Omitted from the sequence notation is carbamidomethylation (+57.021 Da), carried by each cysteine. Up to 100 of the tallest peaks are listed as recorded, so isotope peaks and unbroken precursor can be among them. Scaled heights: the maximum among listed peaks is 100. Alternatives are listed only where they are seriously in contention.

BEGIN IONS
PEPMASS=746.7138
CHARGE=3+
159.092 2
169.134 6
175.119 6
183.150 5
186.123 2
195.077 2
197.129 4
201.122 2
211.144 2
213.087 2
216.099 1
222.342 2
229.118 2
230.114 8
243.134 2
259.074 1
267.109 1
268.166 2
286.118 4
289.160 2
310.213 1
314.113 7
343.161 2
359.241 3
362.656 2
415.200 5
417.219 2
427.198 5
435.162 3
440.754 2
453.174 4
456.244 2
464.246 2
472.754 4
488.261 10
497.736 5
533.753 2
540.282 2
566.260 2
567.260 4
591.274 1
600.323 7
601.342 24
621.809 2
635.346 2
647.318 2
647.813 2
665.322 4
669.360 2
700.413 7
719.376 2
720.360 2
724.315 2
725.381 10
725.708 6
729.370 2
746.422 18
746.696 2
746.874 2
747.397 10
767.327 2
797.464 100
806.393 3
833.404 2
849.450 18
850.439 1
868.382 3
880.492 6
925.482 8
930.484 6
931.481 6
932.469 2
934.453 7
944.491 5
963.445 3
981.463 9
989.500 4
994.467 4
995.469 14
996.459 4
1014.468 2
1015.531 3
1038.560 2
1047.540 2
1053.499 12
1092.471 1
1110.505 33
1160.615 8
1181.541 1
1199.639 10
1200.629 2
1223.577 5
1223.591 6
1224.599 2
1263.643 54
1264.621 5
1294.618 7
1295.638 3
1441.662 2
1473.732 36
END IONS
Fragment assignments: 175.119 y1, 289.160 y2, 310.213 int. PVL, 415.200 int. AM(+15.99)PV, 417.219 y3, 440.754 y8-CH4SO++, 464.246 y8-NH3++, 472.754 y8++, 488.261 y4, 601.342 y5, 647.813 b12++, 700.413 y6, 725.381 precursor-CH4SO+++, 767.327 b7, 797.464 y7, 868.382 b8, 944.491 y8, 963.445 b9-H2O, 981.463 b9, 1015.531 y9, 1047.540 y18++, 1110.505 b10, 1223.591 b11, 1224.599 b11 isotope, 1294.618 b12, 1441.662 b13
Leading candidate: GSLNEHETIELAM(+15.99)PVLAQNR (0.99)
Mods: oxidation on M13 | Elemental formula: C94H156N28O33S | Mass error: +3.8 ppm | Bond coverage: 14 of 19 | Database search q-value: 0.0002 | Source protein: Clathrin heavy chain (SMACR_05963, A0A8S8ZQY1) | Protein positions: 428-447 | Species: Sordaria macrospora

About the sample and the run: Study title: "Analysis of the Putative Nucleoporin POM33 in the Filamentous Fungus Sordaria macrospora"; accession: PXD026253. Organism(s): Sordaria macrospora. Sample conditions: material: mycelium; medium: biomalt maize medium (BMM), liquid; time: 3 days growth; extract: anti-TagRFP-T pulldown, in-gel tryptic digest. The enzyme used for digestion was trypsin. Measured on Q Exactive HF. Fragments with a clear isotope pattern were recalculated as singly charged ions.